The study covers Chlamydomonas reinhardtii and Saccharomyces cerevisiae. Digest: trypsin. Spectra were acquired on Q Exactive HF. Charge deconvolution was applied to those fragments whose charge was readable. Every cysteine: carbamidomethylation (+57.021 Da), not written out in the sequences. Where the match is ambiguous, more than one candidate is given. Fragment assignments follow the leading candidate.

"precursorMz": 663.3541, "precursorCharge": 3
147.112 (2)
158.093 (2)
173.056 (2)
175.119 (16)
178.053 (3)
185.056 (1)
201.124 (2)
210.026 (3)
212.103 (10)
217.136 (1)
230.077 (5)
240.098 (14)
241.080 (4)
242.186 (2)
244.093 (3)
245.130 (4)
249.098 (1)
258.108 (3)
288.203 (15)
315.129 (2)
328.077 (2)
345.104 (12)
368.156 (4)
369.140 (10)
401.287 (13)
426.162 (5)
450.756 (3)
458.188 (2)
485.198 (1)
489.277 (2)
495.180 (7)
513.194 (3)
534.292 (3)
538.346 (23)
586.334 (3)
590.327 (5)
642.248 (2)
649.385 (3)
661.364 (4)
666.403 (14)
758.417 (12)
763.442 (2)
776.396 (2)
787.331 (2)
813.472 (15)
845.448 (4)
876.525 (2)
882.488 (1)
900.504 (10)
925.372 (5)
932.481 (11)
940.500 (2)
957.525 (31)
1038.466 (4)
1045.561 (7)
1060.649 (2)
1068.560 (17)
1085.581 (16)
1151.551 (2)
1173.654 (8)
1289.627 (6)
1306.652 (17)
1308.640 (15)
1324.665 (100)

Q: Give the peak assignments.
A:
y(1) +R 175.119
y(4) +LNS 489.277
y(5) +T 590.327
y(6) +A 661.364
y(7) +P 758.417
y(8) +S 845.448
y(9) +S 932.481
y(10) +L 1045.561
y(11) +K 1173.654
b(2) +DN 230.077
b(3) +D 345.104
b(4) +I 458.188
y(1)-17 158.093
y(15)-18^2 813.472
b(3)-17 328.077

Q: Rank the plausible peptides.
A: DNDIMLIKLSSPATLNSR
Match confidence: 99%

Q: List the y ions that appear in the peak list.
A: y1, y4, y5, y6, y7, y8, y9, y10 and y11.